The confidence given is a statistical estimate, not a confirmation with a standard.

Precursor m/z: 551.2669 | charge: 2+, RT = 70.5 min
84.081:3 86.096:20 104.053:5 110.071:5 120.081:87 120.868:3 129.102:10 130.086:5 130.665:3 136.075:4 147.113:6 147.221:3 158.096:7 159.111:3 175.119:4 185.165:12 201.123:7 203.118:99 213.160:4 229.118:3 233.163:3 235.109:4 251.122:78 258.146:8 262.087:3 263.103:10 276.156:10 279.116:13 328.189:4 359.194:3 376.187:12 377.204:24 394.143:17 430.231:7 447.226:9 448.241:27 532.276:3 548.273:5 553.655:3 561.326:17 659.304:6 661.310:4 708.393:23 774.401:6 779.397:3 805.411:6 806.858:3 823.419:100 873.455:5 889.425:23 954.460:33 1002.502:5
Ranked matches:
1. FMDFIATEK, almost certain, 99%
Calculated mass: 1100.5212 Da
Error: -1.8 ppm
Matched intensity: 70%
Bonds covered: 8 of 8
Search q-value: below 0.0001
Protein match: Vacuolar ATP synthase subunit d, putative (TGME49_259010, A0A125YPI1)
Residues: 93-101
Protein's organism: Toxoplasma gondii
Precursor neutral mass: 1100.519 Da
Matched peaks:
84.081 imm K-NH3
86.096 imm L/I
104.053 imm M
120.081 imm F
129.102 y1-H2O
130.086 y1-NH3
147.113 y1
235.109 int DF-CO
251.122 a2
258.146 y2-H2O
263.103 int DF
276.156 y2
279.116 b2
359.194 y3-H2O
376.187 int DFI
377.204 y3
394.143 b3
430.231 y4-H2O
447.226 int DFIA
448.241 y4
561.326 y5
708.393 y6
805.411 y7-H2O
823.419 y7
954.460 y8

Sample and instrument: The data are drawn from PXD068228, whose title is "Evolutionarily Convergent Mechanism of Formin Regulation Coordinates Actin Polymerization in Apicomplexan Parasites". The sample was taken from Toxoplasma gondii ME49. Conditions of this sample: strain: ME49; extract: in-gel tryptic digest. The proteins had been digested by trypsin. Acquisition instrument: Orbitrap Eclipse.